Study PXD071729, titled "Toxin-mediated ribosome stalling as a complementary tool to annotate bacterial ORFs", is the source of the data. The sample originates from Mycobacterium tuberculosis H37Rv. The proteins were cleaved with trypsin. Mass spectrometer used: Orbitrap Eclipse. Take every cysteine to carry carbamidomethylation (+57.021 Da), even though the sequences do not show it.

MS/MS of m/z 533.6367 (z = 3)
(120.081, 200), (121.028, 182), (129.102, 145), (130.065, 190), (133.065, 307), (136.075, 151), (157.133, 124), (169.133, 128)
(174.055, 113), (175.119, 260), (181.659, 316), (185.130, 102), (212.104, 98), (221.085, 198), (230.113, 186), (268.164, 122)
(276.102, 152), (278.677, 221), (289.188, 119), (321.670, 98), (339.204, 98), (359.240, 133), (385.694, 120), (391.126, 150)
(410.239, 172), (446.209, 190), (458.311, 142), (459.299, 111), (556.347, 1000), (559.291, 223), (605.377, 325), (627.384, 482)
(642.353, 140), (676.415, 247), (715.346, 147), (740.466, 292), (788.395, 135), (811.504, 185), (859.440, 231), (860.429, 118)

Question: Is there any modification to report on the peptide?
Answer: Yes, specifically oxidation on M3.

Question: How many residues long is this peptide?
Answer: 17 amino acid residues.

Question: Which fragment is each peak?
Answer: 129.102 [y1-H2O+], 157.133 [int(AL-CO)], 185.130 [int(AL)], 212.104 [b3-CH4SO+], 230.113 [int(TQ)], 268.164 [int(PGL)], 276.102 [b3+], 278.677 [y6++], 289.188 [y3+], 339.204 [int(LAPG)], 410.239 [int(PGLAA)], 446.209 [b5+], 459.299 [y5+], 556.347 [y6+], 559.291 [b6+], 627.384 [y7+], 740.466 [y8+], 788.395 [b8+], 811.504 [y9+], 859.440 [b9+]

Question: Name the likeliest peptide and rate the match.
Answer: AGM[+15.9949]IGITQALAPGLAAK, near certain, 99%

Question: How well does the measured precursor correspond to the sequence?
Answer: Compared with the calculated m/z (533.6360), the error amounts to +1.3 ppm.